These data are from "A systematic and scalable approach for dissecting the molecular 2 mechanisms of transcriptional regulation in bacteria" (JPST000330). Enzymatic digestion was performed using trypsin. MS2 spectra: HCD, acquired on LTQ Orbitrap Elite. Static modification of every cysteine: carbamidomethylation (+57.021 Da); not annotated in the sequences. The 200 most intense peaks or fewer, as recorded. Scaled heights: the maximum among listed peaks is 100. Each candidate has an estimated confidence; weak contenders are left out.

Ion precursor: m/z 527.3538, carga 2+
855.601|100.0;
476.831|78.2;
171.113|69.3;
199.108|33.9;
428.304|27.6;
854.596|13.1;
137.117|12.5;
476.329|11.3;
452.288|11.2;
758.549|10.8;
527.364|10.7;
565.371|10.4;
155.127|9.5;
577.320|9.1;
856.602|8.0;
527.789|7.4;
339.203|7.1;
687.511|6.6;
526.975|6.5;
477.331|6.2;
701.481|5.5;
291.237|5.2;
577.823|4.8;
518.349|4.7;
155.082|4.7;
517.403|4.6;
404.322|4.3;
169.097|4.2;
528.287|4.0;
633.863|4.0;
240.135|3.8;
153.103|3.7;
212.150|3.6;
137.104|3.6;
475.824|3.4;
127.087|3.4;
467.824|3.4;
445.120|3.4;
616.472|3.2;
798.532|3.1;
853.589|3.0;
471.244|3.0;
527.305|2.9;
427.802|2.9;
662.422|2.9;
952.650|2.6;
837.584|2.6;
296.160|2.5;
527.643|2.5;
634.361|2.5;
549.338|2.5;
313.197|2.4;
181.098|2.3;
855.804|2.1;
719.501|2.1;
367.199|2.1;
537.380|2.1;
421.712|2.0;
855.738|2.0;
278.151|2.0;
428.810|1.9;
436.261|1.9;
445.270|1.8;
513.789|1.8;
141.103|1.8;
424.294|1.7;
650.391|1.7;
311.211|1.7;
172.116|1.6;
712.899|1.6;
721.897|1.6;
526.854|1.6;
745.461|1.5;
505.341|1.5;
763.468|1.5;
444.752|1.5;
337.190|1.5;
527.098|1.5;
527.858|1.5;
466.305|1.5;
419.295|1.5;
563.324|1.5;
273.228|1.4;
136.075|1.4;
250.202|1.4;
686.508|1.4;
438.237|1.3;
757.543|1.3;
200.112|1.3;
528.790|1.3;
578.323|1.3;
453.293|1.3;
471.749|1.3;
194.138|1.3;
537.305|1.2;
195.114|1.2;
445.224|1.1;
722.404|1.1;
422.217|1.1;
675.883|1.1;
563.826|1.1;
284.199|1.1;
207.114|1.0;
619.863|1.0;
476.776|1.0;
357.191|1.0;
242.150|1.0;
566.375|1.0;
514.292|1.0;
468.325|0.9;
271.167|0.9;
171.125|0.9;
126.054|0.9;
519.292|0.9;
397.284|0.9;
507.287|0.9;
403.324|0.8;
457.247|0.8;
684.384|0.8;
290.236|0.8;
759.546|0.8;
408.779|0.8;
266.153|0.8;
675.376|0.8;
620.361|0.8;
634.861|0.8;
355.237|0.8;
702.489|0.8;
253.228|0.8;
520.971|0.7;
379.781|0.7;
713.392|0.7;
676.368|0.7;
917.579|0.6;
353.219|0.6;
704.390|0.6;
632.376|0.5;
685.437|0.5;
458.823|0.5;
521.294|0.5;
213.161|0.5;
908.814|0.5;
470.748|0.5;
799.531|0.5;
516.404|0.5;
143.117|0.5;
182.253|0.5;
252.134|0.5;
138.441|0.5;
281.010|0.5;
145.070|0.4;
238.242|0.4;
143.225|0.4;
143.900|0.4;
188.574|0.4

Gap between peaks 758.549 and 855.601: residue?
The gap comes to 97.052. The residue that fits is proline (P), residue mass 97.053.

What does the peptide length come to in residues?
The peptide is 10 residues long.

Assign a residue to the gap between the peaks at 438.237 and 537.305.
With a residue mass of 99.068, valine (V) matches the gap of 99.068.

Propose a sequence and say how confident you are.
  TPPAAVLLK[+8.0142]K[+8.0142] 0.99

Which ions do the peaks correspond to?
y1: 155.127
y2: 291.237
y3: 404.322
y4: 517.403
y5: 616.472
y6: 687.511
y7: 758.549
y7(2+): 379.781
y8: 855.601
y8(2+): 428.304
y9: 952.650
y9(2+): 476.831
b2: 199.108
b3: 296.160
b4: 367.199
b5: 438.237
b6: 537.305
b7: 650.391
b8: 763.468
y1-18: 137.117
y2-18: 273.228
b2-18: 181.098
b3-18: 278.151
b6-18: 519.292
b7-18: 632.376
b8-18: 745.461
a2: 171.113
a4: 339.203
parent-18(2+): 518.349
internal PA-28: 141.103
internal PA: 169.097
internal PP: 195.114
internal VL: 213.161
internal PAA: 240.135
internal AAV: 242.150
internal LK[+8.0142]: 250.202
internal PPA: 266.153
internal AVL: 284.199
internal PPAA: 337.190
internal AAVL: 355.237
internal AVLL: 397.284
internal PPAAV: 436.261
internal PAAVL: 452.288
internal PPAAVL: 549.338
internal PAAVLL: 565.371
a2 13C: 172.116
b2 13C: 200.112
y8(2+) 13C: 428.810
internal PAAVL 13C: 453.293
y9(2+) 13C: 477.331
internal PAAVLL 13C: 566.375
y7 13C: 759.546
y8 13C: 856.602

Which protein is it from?
Large ribosomal subunit protein uL11 (rplK, P0A7J9), residues 73 to 82.